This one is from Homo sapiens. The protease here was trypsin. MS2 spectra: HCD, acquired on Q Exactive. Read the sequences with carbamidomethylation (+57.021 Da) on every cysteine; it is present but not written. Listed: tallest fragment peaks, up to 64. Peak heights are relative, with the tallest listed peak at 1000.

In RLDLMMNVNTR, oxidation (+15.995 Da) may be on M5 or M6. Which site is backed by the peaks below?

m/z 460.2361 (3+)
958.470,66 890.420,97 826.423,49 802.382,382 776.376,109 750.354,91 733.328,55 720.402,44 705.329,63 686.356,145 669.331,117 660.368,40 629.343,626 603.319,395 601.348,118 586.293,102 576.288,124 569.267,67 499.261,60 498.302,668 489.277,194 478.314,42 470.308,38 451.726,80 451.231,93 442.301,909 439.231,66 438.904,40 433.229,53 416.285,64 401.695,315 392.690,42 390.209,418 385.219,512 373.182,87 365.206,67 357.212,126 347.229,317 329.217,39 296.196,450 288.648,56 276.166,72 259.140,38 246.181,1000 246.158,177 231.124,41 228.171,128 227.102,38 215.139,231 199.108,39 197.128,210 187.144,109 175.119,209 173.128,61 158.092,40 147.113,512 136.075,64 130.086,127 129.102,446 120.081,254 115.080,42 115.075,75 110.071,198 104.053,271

The modification must be on M6, not on M5, to fit b5 at 629.343 and y6 at 750.354. The modification is located at M6, i.e. RLDLMM(ox)NVNTR.

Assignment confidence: 99%
Fragment annotation: 498.302 b4 | 629.343 b5 | 385.219 b3 | 390.209 y3 | 603.319 y5 | 104.053 imm M | 175.119 y1 | 489.277 y4 | 686.356 y6-CH4SO | 601.348 a5 | 776.376 b6 | 586.293 y5-NH3 | 890.420 b7 | 750.354 y6 | 373.182 y3-NH3 | 276.166 y2 | 733.328 y6-NH3 | 826.423 b7-CH4SO | 158.092 y1-NH3 | 438.904 prec-CH4SO^3 | 470.308 a4 | 259.140 y2-NH3
Another precursor seems to contribute: KHVLFGTVGVPEHTYR (4+), giving 439.231 y3 | 478.314 b4 | 576.288 y4 | 705.329 y5 | 802.382 y6 | 958.470 y8